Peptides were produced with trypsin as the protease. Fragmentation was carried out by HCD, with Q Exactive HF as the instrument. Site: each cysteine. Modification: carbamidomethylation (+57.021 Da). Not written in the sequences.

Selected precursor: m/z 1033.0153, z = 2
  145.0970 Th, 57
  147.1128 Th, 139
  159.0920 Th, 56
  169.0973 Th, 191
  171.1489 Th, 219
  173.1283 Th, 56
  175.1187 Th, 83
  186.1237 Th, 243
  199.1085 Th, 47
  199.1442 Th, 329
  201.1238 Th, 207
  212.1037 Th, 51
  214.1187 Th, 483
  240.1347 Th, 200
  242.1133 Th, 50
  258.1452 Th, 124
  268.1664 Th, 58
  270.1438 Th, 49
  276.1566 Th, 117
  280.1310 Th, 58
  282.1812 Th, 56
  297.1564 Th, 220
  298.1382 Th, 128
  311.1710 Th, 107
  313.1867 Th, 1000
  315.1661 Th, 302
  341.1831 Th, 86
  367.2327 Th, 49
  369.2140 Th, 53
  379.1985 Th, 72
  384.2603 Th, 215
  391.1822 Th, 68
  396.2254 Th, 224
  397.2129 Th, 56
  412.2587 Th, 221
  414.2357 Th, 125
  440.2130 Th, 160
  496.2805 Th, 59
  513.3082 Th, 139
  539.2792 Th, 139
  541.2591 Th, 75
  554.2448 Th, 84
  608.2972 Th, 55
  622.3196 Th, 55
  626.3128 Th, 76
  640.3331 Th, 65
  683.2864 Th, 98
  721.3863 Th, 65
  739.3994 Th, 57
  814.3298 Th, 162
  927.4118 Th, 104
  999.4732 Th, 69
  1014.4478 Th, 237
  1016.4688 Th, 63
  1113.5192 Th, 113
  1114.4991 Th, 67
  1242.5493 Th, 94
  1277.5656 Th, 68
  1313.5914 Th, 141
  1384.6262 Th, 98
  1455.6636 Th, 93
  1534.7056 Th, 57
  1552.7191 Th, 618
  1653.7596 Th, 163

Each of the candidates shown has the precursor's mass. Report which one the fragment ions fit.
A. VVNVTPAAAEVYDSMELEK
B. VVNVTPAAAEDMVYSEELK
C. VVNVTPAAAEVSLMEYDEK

Answer: C
b and y ions that find a matching peak: 14 for A, 12 for B and 19 for C.

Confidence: confident, 99%
Marked peaks: 147.1128 y1, 169.0973 internal-PA, 171.1489 a2, 173.1283 internal-VT-CO, 186.1237 internal-VN-CO, 199.1085 internal-TP, 199.1442 b2, 201.1238 internal-VT, 214.1187 internal-VN, 240.1347 internal-PAA, 258.1452 y2-H2O, 270.1438 internal-TPA, 276.1566 y2, 297.1564 internal-NVT-H2O, 311.1710 internal-PAAA, 313.1867 b3, 315.1661 internal-NVT, 341.1831 internal-TPAA, 369.2140 internal-VTPA, 384.2603 a4, 391.1822 y3, 412.2587 b4, 414.2357 internal-VNVT, 440.2130 internal-PAAAE, 496.2805 b5-NH3, 513.3082 b5, 539.2792 internal-PAAAEV, 554.2448 y4, 683.2864 y5, 814.3298 y6, 927.4118 y7, 1014.4478 y8, 1113.5192 y9, 1242.5493 y10, 1313.5914 y11, 1384.6262 y12, 1455.6636 y13, 1534.7056 y14-H2O, 1552.7191 y14, 1653.7596 y15